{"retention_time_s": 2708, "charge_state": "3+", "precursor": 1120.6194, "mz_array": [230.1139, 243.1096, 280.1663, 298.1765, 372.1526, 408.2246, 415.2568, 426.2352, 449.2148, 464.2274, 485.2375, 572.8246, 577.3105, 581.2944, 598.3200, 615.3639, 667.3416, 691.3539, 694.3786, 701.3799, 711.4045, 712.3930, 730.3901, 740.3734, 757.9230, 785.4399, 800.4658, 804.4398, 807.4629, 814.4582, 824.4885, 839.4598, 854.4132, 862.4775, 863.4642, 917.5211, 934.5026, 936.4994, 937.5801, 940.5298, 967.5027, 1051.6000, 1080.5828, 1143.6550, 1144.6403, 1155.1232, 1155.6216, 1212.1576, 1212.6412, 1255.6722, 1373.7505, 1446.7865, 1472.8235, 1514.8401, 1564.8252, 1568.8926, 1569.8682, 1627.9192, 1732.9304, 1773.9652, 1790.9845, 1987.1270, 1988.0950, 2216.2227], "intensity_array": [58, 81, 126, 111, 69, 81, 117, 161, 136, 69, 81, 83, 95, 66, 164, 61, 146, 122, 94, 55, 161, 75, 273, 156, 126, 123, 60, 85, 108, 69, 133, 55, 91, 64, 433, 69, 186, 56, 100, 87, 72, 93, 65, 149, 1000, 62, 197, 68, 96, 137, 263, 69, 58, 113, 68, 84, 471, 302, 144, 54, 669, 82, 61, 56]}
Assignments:
415.2568: y4
667.3416: y6
863.4642: y8
934.5026: y9
1144.6403: y11
572.8246: y11^2+
1373.7505: y13
1472.8235: y14
1569.8682: y15
785.4399: y15^2+
1732.9304: y16
1155.1232: y21^2+
1212.1576: y22^2+
598.3200: b5
711.4045: b6
824.4885: b7
937.5801: b8
1514.8401: b13
757.9230: b13^2+
1627.9192: b14
814.4582: b14^2+
1790.9845: b15
1987.1270: b17
2216.2227: b19
1255.6722: y12-NH3
581.2944: b5-NH3
694.3786: b6-NH3
807.4629: b7-NH3
1773.9652: b15-NH3
230.1139: int. TQ
243.1096: int. NQ
280.1663: int. PVT-H2O
298.1765: int. PVT
372.1526: int. NQE
426.2352: int. LNPT
449.2148: int. PVHN(+0.98)
464.2274: int. PTHQ
485.2375: int. LNQE
577.3105: int. PTHQI
615.3639: int. PLAPVH
740.3734: int. PTHQIY
Possible identities:
1) LLNQELLLNPTHQIYPVTQPLAPVHN(+0.98)PISV: confident, 99%
PTMs: deamidation on N26
Chemical formula: C155H247N39O44
Precursor error: +2.2 ppm
Intensity explained: 76%
Cleavages seen: 15 of 29
Protein: Beta-casein (CSN2, P05814)

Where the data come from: Origin (species): Homo sapiens. The spectra were recorded with HCD fragmentation.